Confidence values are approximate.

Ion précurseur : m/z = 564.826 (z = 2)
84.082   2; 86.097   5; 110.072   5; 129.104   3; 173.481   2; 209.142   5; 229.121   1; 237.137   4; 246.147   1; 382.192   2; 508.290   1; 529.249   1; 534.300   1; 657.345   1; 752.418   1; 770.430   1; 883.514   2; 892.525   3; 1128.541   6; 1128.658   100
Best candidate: HVYEKIINL [near certain, 99%]
Mods: none; Molecular formula: C53H85N13O14; Monoisotopic mass: 1127.6339 Da; Share of listed intensity explained: 92%; Measured neutral mass: 1127.637 Da; Order not shown by the fragments: H1-V2, Y3-E4, N8-L9
Assigned peaks:
84.082	imm(K-17)
86.097	imm(L/I)
110.072	imm(H)
209.142	a2
229.121	y2-17
237.137	b2
246.147	y2
382.192	b3-18
529.249	b4
534.300	internal YEKI
657.345	b5
752.418	b6-18
770.430	b6
883.514	b7
892.525	y7
1128.658	prec

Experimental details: Species sampled: Homo sapiens. Enzyme field: none; sample not digested. Spectrometer: Orbitrap Fusion.